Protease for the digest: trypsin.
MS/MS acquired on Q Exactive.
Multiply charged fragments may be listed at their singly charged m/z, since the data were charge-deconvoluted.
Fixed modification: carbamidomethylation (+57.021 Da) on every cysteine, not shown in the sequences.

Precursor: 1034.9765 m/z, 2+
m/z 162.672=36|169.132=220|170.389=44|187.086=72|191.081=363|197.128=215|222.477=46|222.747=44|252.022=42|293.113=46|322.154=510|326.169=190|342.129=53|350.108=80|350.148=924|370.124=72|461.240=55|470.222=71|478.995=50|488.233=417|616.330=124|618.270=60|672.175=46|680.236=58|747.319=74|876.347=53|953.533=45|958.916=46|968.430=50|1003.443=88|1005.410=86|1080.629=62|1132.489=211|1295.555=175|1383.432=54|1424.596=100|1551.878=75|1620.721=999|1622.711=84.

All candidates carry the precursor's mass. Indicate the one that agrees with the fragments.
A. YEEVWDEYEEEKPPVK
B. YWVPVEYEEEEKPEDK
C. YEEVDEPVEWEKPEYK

B, i.e. YWVPVEYEEEEKPEDK. Looking at matched b and y ions, we get 1 for A, 8 for B and 1 for C.

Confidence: 99%
Fragment matches: internal VP-CO at 169.132 | internal VP at 197.128 | internal EY at 293.113 | a2 at 322.154 | internal PVE at 326.169 | internal PED at 342.129 | b2 at 350.148 | y4-H2O at 470.222 | y4 at 488.233 | y5 at 616.330 | internal PVEYE at 618.270 | internal PVEYEE at 747.319 | y8 at 1003.443 | y9 at 1132.489 | y10 at 1295.555 | y11 at 1424.596 | y13 at 1620.721